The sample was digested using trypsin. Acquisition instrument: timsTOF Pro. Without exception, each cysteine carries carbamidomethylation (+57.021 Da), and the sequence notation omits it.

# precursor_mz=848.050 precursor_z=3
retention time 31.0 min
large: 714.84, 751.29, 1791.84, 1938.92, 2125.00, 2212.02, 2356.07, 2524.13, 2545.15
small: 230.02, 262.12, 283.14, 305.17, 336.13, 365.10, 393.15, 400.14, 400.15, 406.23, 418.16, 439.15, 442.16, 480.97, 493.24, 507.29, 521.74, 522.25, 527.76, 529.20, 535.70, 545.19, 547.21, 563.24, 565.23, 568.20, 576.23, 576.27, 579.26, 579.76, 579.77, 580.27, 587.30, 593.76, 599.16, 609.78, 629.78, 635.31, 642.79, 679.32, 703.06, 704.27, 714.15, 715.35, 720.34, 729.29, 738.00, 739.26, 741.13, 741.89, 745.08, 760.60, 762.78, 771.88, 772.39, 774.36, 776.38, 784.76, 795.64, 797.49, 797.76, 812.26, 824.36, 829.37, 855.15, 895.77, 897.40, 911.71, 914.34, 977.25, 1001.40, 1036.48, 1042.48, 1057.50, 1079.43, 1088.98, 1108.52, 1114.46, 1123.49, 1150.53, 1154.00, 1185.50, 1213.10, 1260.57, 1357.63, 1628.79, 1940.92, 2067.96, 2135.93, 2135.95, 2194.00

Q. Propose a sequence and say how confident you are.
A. GEGSSGEFYSIAVTN(+0.98)GHQQADTGTK (95%)

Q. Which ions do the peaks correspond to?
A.
400.15,b5-H2O
406.23,y4
418.16,b5
493.24,y9^2+
579.26,y11^2+
629.78,y12^2+
679.32,y13^2+
714.84,y14^2+
720.34,y7
751.29,b8
914.34,b9
1001.40,b10
1042.48,y10
1114.46,b11
1185.50,b12
1357.63,y13
1628.79,y16
1791.84,y17
1938.92,y18
2067.96,y19
2125.00,y20
2194.00,y21-H2O
2212.02,y21
2356.07,y23

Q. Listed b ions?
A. b5, b8, b9, b10, b11 and b12.

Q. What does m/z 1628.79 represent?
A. Peak at m/z 1628.79, assigned y16: the last 16 residues (SIAVTNGHQQADTGTK), charge 1+.